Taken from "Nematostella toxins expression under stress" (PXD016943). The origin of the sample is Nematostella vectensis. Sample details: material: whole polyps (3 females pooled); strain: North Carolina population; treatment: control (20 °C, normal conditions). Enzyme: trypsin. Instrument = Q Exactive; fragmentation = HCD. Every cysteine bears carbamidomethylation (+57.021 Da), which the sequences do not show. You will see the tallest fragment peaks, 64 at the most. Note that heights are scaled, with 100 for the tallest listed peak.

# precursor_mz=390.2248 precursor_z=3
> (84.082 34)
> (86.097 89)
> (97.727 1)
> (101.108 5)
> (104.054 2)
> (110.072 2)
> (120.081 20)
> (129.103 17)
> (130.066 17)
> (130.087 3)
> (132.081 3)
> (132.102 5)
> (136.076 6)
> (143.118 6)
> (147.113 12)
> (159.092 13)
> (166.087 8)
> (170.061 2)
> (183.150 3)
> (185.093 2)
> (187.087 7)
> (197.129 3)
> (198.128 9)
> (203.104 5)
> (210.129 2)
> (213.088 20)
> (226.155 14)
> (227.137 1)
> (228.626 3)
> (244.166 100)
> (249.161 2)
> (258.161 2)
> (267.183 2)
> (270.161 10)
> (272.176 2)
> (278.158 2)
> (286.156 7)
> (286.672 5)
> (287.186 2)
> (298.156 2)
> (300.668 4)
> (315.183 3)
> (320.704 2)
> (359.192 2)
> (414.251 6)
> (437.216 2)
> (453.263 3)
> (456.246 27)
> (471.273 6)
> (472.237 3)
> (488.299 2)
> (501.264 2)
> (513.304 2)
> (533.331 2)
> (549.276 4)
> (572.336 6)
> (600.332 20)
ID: KWVWIPDPK
Probability correct: 0.98
Calculated mass: 1167.6441 Da
Precursor mass error: +7.3 ppm
Explained intensity: 73%
Cleavages seen: 7 of 8
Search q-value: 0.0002
Observed mass: 1167.653 Da
Stretches of unproven order: K1-W2
Identified fragments:
244.166 → y(2)
86.097 → immonium L/I
84.082 → immonium K-NH3
456.246 → y(4)
600.332 → b(4)
213.088 → int(PD)
129.103 → y(1)-H2O
226.155 → y(2)-H2O
159.092 → immonium W
147.113 → y(1)
286.156 → int(WV)
572.336 → a(4)
414.251 → b(3)
101.108 → a(1)
300.668 → b(4) 2+
130.087 → y(1)-NH3
228.626 → y(4) 2+
315.183 → b(2)
472.237 → int(WVW)
359.192 → y(3)
258.161 → int(WV-CO)
298.156 → b(2)-NH3
287.186 → a(2)
185.093 → int(PD-CO)
227.137 → y(2)-NH3